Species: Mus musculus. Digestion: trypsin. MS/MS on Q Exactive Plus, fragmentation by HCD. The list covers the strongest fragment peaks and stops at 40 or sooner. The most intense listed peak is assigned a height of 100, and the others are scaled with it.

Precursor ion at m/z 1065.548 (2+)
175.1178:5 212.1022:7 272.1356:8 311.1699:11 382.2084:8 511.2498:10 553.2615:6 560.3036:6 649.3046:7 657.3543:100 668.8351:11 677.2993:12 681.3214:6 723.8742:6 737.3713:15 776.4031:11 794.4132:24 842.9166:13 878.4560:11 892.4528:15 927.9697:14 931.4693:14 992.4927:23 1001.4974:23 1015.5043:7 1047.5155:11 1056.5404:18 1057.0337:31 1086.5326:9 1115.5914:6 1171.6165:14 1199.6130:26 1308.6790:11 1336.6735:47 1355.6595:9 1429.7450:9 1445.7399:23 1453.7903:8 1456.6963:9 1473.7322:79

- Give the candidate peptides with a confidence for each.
  RDQNYPGAIAIHHPNVAEK
P(correct): 0.99

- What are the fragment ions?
  y5 at 560.3036, y6 at 657.3543, y7 at 794.4132, y8 at 931.4693, y10 at 1115.5914, y14 at 1453.7903, b2 at 272.1356, b5 at 677.2993, b9 at 1015.5043, b10 at 1086.5326, b11 at 1199.6130, b12 at 1336.6735, b12^2 at 668.8351, b13 at 1473.7322, b13^2 at 737.3713, b15^2 at 842.9166, b16^2 at 892.4528, b17^2 at 927.9697, b18^2 at 992.4927, y7-18 at 776.4031, b13-17 at 1456.6963, a5 at 649.3046, a11 at 1171.6165, a12 at 1308.6790, a13 at 1445.7399, p-18^2 at 1056.5404, p-17^2 at 1057.0337, internal PN at 212.1022, internal PNV at 311.1699, internal PNVA at 382.2084, internal PNVAE at 511.2498

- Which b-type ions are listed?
  b2, b5, b9, b10, b11, b12, b13, b15, b16, b17 and b18.

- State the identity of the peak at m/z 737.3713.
  The ion at m/z 737.3713 is b13^2, corresponding to the first 13 residues (RDQNYPGAIAIHH), charge 2+.

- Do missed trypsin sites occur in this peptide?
  n = 1; after R1.

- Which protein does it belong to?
  Protease 1 (P15636, Achromobacter lyticus), residues 342 to 360.